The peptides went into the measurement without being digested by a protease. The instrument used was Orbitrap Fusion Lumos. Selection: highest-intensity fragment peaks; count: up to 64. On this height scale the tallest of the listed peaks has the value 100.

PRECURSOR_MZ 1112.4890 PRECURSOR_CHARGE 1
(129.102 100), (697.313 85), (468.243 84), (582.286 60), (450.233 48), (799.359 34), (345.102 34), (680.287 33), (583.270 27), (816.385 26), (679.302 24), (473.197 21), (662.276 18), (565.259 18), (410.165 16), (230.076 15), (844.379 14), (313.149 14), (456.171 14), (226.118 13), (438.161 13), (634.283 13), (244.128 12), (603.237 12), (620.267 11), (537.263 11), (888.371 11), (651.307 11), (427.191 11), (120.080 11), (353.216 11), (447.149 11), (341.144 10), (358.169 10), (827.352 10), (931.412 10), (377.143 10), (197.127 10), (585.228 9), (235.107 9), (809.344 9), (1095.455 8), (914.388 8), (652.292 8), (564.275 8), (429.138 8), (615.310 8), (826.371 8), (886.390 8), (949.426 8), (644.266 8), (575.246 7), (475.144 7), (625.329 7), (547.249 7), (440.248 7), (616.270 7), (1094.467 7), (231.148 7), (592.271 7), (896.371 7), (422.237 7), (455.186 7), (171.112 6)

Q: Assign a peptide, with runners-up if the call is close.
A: (-17.03)-QIKDNDFSY - 99%

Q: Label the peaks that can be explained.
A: y7 888.371, b3 353.216, b4 468.243, b5 582.286, b6 697.313, b7 844.379, b8 931.412, b4-H2O 450.233, b5-H2O 564.275, b5-NH3 565.259, b6-H2O 679.302, b6-NH3 680.287, b7-H2O 826.371, b7-NH3 827.352, b8-NH3 914.388, a2 197.127, a4 440.248, a7 816.385, precursor-H2O 1094.467, precursor-NH3 1095.455, internal DN 230.076, internal FS 235.107, internal KD 244.128, internal DND 345.102, internal KDN 358.169, internal NDF 377.143, internal KDND 473.197, Imm-F 120.080

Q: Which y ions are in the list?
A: y7.

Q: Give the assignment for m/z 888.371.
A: m/z 888.371 is assigned as y7, that is, the last 7 residues (KDNDFSY), charge 1+.

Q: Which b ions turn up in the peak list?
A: b3, b4, b5, b6, b7 and b8.